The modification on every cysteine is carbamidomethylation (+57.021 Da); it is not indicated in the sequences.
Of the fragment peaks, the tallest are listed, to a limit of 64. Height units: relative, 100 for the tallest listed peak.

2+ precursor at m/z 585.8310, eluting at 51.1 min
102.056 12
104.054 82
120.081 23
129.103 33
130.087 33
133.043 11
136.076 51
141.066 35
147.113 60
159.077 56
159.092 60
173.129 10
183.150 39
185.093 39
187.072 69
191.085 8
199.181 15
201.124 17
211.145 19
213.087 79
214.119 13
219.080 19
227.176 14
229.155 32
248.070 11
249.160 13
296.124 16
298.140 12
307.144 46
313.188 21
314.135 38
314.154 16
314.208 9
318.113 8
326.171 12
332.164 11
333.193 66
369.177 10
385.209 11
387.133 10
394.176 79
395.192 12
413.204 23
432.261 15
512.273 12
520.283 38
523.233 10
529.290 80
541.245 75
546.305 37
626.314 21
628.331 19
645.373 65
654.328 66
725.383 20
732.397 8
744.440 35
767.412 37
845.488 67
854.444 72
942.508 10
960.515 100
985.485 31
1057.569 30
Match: LPDTVVNVWK 0.99
Molecular formula: C55H87N13O15
Calculated mass: 1169.6445 Da
Mass error: +2.6 ppm
Explained intensity: 44%
Neutral mass: 1169.647 Da
Termini: one end was not made by the enzyme
Residues whose order the peaks leave open: none
Fragment assignments:
ion	m/z
y1	147.11
y2	333.19
y3	432.26
y4	546.31
y5	645.37
y6	744.44
y7	845.49
y8	960.52
y9	1057.57
y9^2+	529.29
b2	211.15
b3	326.17
y1-H2O	129.10
y1-NH3	130.09
y8-H2O	942.51
y9-H2O^2+	520.28
a2	183.15
internal-PDT-H2O	296.12
internal-VVN	313.19
internal-PDT	314.14
internal-PDTV	413.20
internal-PDTVV	512.27
internal-PDTVVN	626.31
Imm-W	159.09

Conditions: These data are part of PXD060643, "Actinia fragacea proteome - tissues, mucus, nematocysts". Taxonomy: Actinia fragacea. Experimental condition: extract: SDT buffer protein extract, trypsin digest. The sample was digested using trypsin. Spectra were recorded on Q Exactive HF using HCD fragmentation.